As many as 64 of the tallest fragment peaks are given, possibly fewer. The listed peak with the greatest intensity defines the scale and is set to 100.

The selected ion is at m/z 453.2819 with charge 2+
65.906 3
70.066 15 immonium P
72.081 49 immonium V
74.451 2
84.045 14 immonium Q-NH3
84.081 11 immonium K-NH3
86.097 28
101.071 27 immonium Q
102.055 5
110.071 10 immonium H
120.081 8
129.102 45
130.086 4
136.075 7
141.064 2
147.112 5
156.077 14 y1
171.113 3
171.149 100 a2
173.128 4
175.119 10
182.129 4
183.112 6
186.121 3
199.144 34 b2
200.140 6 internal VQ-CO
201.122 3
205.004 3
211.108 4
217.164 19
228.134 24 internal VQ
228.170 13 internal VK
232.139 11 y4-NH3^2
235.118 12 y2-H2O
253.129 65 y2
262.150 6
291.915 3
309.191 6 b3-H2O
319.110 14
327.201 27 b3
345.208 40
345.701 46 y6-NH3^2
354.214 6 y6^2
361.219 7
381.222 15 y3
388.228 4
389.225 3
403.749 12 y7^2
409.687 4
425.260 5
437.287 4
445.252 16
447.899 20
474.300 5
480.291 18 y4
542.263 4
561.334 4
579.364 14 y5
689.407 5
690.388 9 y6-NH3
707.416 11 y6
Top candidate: VVQVVKPH, probability 99%
Modified residues: none
Formula: C42H72N12O10
Calculated mass: 904.5494 Da
Error: -0.2 ppm
Intensity explained: 65%
Peptide ends: one end was not made by the enzyme
Residues whose order the peaks leave open: none

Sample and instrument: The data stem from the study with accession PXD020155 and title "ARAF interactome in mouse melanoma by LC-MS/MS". The sample was sourced from Mus musculus. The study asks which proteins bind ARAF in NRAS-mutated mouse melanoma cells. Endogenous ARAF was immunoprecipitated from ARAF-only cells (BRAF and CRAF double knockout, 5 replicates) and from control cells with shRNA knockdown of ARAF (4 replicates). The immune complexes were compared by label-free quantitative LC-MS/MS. Sample conditions: strain: NRAS-mutated mouse melanoma cells; material: cultured melanoma cells; medium: HAM F-12 with 10% fetal bovine serum; extract: anti-ARAF immunoprecipitation, on-bead tryptic digest. Proteins were cut into peptides with trypsin. Setup: Q Exactive HF-X, HCD.